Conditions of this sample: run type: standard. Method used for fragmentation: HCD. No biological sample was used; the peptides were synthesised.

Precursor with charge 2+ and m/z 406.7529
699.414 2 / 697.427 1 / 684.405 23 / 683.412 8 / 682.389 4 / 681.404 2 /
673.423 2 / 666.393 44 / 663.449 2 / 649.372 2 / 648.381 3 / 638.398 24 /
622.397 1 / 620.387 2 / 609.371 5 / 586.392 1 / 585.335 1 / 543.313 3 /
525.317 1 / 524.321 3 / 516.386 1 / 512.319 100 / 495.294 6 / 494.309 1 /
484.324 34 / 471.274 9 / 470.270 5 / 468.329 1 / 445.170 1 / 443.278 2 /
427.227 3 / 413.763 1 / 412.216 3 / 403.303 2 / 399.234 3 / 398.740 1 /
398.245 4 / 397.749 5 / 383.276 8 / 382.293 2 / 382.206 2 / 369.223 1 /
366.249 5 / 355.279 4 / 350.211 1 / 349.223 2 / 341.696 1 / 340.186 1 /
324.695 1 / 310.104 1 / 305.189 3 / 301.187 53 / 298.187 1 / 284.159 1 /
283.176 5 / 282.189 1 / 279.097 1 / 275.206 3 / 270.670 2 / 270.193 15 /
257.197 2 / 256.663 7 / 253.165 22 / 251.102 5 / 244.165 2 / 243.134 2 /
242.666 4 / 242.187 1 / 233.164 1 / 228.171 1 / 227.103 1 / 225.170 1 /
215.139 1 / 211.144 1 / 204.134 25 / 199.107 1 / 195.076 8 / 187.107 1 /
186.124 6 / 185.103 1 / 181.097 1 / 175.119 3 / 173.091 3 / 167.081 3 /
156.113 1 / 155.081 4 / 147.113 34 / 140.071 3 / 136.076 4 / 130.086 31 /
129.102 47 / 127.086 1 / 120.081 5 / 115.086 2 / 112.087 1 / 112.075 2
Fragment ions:
| m/z | ion |
|---|---|
| 112.087 | R-NH3 immonium |
| 127.086 | int(PG-CO) |
| 129.102 | y1-H2O |
| 130.086 | y1-NH3 |
| 147.113 | y1 |
| 155.081 | int(PG) |
| 186.124 | y2-H2O |
| 187.107 | y2-NH3 |
| 199.107 | int(EP-CO) |
| 204.134 | y2 |
| 215.139 | int(LE-CO) |
| 227.103 | int(EP) |
| 243.134 | int(LE) |
| 253.165 | b2-NH3 |
| 256.663 | b4(2+) |
| 270.193 | b2 |
| 283.176 | y3-H2O |
| 284.159 | y3-NH3 |
| 301.187 | y3 |
| 305.189 | b5(2+) |
| 324.695 | b6-H2O(2+) |
| 340.186 | int(LEP) |
| 341.696 | y6-NH3(2+) |
| 350.211 | y6(2+) |
| 355.279 | a3 |
| 366.249 | b3-NH3 |
| 383.276 | b3 |
| 397.749 | prec-H2O(2+) |
| 399.234 | int(RLE) |
| 412.216 | y4-H2O |
| 484.324 | a4 |
| 494.309 | b4-H2O |
| 495.294 | b4-NH3 |
| 512.319 | b4 |
| 543.313 | y5 |
| 609.371 | b5 |
| 638.398 | a6 |
| 648.381 | b6-H2O |
| 649.372 | b6-NH3 |
| 666.393 | b6 |
| 681.404 | y6-H2O |
| 682.389 | y6-NH3 |
| 699.414 | y6 |
Candidate: IRLEPGK
Reliability: very strong
Formula: C36H65N11O10
Calculated mass: 811.4916 Da
Mass error: -0.4 ppm
Backbone bonds with an ion: 6 of 6
Precursor neutral mass: 811.491 Da
Residues the ladder does not order: none